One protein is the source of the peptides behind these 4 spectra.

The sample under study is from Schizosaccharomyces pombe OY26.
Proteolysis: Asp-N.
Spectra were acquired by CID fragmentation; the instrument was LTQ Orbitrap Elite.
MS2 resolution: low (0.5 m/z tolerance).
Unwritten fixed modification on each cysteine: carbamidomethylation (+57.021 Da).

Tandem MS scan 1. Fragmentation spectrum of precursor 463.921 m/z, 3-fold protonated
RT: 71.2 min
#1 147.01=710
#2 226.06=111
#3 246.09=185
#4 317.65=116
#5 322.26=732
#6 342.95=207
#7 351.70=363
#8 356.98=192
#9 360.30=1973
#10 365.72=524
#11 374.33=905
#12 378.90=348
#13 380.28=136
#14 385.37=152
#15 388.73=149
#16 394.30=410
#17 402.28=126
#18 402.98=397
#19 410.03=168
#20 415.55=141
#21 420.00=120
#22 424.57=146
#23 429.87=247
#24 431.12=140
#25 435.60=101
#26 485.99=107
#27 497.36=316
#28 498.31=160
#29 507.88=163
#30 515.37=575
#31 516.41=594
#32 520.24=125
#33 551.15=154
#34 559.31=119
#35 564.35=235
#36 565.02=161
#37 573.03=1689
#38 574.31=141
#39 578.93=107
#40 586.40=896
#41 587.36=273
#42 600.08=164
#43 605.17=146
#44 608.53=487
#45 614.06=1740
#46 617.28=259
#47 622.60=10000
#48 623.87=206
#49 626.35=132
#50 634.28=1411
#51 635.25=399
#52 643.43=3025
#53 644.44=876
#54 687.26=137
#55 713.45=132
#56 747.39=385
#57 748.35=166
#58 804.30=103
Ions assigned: y1 (147.01), y6^2 (322.26), b6^2 (374.33), y7^2 (378.90), b7^2 (402.98), y4-18 (497.36), y4 (515.37), b9^2 (516.41), b10^2 (573.03), y5 (586.40), y5 13C (587.36), b11-17^2 (614.06), b5-17 (617.28), b11^2 (622.60), b5 (634.28), b5 13C (635.25), y6 (643.43), y6 13C (644.44), b6 (747.39), b6 13C (748.35)
Peptide call: DKFENLGARLVQ
Reliability: 99%

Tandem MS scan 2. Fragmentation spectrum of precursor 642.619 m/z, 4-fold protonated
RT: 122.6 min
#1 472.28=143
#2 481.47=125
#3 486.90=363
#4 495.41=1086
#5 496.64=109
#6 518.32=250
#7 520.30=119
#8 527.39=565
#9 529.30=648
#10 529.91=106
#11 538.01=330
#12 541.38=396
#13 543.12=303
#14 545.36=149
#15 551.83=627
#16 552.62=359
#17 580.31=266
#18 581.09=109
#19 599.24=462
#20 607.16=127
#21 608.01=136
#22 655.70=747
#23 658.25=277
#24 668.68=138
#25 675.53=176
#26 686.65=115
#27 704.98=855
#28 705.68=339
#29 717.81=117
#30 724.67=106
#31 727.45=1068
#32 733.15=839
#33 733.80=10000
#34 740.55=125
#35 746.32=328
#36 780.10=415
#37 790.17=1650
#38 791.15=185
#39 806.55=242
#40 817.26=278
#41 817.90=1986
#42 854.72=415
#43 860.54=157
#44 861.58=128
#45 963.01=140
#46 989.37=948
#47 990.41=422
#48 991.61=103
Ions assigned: b8^2 (495.41), b4 (518.32), y10^2 (541.38), b9^2 (551.83), b10^2 (580.31), y12^2 (655.70), y13^2 (704.98), b19^3 (727.45), y14^2 (733.80), b6 (746.32), y15^2 (790.17), b22^3 (817.90), b8 (989.37), b8 13C (990.41)
Peptide call: DRFVDLNEIGVLDPLKVVRTGLV
Reliability: 99%

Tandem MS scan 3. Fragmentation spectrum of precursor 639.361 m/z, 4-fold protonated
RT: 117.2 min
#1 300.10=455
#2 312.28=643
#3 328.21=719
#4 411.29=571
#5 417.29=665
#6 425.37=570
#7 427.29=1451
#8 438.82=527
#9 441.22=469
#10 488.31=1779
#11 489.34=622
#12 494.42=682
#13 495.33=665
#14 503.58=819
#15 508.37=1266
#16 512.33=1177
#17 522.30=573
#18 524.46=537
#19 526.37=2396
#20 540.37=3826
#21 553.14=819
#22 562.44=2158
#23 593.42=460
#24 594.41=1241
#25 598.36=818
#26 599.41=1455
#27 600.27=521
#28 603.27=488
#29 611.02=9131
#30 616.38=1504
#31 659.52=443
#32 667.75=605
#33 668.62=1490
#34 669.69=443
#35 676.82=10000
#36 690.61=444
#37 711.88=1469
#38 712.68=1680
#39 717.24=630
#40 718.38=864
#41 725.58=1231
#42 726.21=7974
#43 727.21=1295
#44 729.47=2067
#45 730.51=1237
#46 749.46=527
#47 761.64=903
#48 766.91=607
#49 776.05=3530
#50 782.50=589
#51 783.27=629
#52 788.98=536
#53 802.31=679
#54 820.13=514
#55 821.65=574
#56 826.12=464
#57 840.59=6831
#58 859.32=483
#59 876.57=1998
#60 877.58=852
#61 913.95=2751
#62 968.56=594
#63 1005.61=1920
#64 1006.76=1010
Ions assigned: y3 (417.29), y7^2 (438.82), y4 (488.31), y4 13C (489.34), y8^2 or b9-18^2 (503.58), b9^2 (512.33), y9^2 or b10-18^2 (553.14), b5 (598.36), y5-17 (599.41), y5-17 13C (600.27), y5 (616.38), y11^2 (659.52), b12^2 (676.82), b13^2 (726.21), y6 (729.47), y6 13C (730.51), y7 (876.57), y7 13C (877.58), y8 (1005.61), y8 13C (1006.76)
Peptide call: DLRRGIQLAVDNVVEFLQANKR
Reliability: 99%

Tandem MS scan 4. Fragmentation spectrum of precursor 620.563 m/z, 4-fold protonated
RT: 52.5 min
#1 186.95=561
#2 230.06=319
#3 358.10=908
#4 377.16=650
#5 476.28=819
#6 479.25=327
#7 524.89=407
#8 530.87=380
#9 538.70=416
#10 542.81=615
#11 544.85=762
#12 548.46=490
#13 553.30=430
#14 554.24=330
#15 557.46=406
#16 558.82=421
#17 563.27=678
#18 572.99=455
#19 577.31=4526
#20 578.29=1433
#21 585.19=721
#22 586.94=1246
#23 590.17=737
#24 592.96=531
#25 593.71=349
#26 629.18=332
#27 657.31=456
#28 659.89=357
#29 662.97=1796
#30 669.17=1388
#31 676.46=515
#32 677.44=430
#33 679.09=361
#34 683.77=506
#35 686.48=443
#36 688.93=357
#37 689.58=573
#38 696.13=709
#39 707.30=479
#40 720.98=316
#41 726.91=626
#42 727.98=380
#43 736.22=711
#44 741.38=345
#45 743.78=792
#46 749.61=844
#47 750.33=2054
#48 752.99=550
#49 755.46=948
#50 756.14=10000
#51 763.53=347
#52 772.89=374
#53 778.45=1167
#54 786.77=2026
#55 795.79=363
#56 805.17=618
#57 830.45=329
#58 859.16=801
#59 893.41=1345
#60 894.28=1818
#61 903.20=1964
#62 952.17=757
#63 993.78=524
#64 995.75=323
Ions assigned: y3 (377.16), y4 (476.28), y5 (577.31), y5 13C (578.29), y6 (676.46), b14^2 (750.33), y14^2 or y21^3 (756.14), y7 (763.53), b22^3 (778.45), b15^2 (830.45), b16^2 (859.16), b17-18^2 (893.41)
Peptide call: DVSIEKAQPHHLGSCGSVTVTKE
Reliability: 99%

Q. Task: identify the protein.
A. Heat shock protein 60, mitochondrial (hsp60, Q09864).

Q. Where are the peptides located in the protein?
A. DKFENLGARLVQ (95-106), DLRRGIQLAVDNVVEFLQANKR (146-167), DVSIEKAQPHHLGSCGSVTVTKE (337-359), DRFVDLNEIGVLDPLKVVRTGLV (518-540).

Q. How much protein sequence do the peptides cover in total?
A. 14%, that is 80 of 582 residues.